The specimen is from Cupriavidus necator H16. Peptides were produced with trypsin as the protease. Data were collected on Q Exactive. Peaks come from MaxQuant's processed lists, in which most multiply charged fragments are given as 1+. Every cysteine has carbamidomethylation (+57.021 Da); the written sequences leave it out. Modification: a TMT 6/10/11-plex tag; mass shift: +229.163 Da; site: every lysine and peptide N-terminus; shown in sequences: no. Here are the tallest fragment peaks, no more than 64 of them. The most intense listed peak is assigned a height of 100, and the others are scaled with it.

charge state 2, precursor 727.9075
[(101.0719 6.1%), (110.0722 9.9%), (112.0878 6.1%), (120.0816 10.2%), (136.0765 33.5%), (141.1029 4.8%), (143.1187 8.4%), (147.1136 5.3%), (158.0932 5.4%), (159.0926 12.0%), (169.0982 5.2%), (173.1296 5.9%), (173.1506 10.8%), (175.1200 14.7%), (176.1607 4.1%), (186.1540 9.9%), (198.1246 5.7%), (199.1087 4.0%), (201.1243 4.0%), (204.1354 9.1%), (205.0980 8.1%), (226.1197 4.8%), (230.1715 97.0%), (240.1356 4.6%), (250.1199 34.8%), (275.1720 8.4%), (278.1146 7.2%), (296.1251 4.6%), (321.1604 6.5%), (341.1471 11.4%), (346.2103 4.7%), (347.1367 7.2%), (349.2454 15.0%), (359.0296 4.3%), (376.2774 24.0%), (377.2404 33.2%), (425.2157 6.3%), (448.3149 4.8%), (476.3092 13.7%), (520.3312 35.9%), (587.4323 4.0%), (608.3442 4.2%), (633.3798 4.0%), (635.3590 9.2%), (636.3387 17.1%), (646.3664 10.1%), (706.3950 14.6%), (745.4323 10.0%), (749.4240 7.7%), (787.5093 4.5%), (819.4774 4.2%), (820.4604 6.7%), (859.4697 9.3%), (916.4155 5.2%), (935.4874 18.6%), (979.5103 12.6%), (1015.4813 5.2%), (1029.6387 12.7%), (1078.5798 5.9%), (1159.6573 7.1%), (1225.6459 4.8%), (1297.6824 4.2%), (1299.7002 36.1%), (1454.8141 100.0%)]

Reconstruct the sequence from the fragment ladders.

The precursor ion (m/z 727.9075, charge 2+) has a neutral mass of 1453.800 Da.

Take water plus a proton (19.018) as the start and read the y series from the C-terminus:
y1 376.2774: +357.2596 = K(+229.16)
y3 520.3312: +144.0538 = a gap that fits G + S (order open)
y4 635.3590: +115.0278 = D
y5 706.3950: +71.0360 = A
y6 819.4774: +113.0824 = L/I
y7 979.5103: +160.0329 = C(+57.02)
y8 1078.5798: +99.0695 = V
Gap from the last y ion to MH+: 376.23 = F with the terminal +229.16

With a proton (1.007) as the starting point, the b ladder from the N-terminus reads:
b1 377.2404: +376.2331 = F with the terminal +229.16
b2 476.3092: +99.0688 = V
b3 636.3387: +160.0295 = C(+57.02)
b4 749.4240: +113.0853 = L/I
b5 820.4604: +71.0364 = A
b6 935.4874: +115.0270 = D
How far from the last b ion to MH+ minus water? 501.31 = an unassigned stretch

Sequence with mass gaps: FVCLAD[144.0538]K. Leu and Ile weigh the same, so both are written L.

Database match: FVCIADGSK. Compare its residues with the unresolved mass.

GS accounts for the 144.0538 gap (calc. 144.053).
The peptide's calculated mass is 1453.800 Da.

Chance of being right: 0.99
Annotation:
  120.0816 imm. F
  230.1715 intact tag
  349.2454 a1
  376.2774 y1
  377.2404 b1
  448.3149 a2
  476.3092 b2
  520.3312 y3
  608.3442 a3
  635.3590 y4
  636.3387 b3
  706.3950 y5
  749.4240 b4
  819.4774 y6
  820.4604 b5
  935.4874 b6
  979.5103 y7
  1078.5798 y8
  1454.8141 precursor